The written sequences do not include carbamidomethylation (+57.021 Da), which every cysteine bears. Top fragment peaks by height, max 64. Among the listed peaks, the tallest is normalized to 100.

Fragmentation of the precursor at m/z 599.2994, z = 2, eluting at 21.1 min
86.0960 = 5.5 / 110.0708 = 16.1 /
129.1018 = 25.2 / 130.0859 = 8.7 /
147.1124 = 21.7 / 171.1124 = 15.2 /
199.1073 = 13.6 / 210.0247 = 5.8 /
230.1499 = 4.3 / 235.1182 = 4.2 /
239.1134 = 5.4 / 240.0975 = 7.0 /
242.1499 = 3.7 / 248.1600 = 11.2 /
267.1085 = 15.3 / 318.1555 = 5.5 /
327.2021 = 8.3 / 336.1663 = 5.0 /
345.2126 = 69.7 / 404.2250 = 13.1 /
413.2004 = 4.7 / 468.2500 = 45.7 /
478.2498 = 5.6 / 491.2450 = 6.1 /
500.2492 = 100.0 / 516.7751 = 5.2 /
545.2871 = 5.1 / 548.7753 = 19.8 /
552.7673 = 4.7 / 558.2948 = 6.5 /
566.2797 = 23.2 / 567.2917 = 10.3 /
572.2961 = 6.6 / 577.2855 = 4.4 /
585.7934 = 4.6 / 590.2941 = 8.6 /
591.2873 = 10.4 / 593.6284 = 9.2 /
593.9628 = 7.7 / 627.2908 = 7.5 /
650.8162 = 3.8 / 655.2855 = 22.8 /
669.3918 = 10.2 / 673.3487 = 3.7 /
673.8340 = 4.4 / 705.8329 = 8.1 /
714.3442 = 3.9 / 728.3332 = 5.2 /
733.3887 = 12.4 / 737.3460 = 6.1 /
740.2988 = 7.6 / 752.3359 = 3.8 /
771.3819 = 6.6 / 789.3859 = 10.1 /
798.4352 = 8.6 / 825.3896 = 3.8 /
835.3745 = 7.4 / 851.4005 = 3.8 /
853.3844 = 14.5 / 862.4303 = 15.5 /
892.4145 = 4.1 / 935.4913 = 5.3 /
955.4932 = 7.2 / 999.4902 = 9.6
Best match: TPHEAM(ox)GIPTK
Est. probability: 0.99
Other possibilities: n/a
Modified residues: oxidation on M6; Theoretical neutral mass: 1196.5860 Da; Precursor mass error: -1.4 ppm; Backbone bonds with an ion: 8 of 10; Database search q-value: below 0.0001; Source protein: Glutamate mutase epsilon subunit (glmE, A0A2A6ECZ2); Observed mass: 1196.584 Da
Fragment matches: 147.1124 y1 +K; 248.1600 y2 +T; 345.2126 y3 +P; 733.3887 y7; 862.4303 y8 +E; 999.4902 y9 +H; 500.2492 y9 2+; 548.7753 y10 2+ +P; 199.1073 b2 +TP; 336.1663 b3 +H; 740.2988 b7; 853.3844 b8 +I; 129.1018 y1-H2O; 130.0859 y1-NH3; 230.1499 y2-H2O; 327.2021 y3-H2O; 669.3918 y7-CH4SO; 798.4352 y8-CH4SO; 935.4913 y9-CH4SO; 468.2500 y9-CH4SO 2+; 491.2450 y9-H2O 2+; 516.7751 y10-CH4SO 2+; 318.1555 b3-H2O; 789.3859 b8-CH4SO; 835.3745 b8-H2O; 171.1124 a2; 825.3896 a8; 590.2941 precursor-H2O 2+; 235.1182 internal-PH; 239.1134 internal-HE-CO; 267.1085 internal-HE; 86.0960 Imm-L/I; 110.0708 Imm-H

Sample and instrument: Taxon: Prevotella intermedia ATCC 25611 = DSM 20706. Experimental condition: strain: ATCC 25611. Proteolysis was carried out with trypsin. Recorded on Orbitrap Fusion Lumos.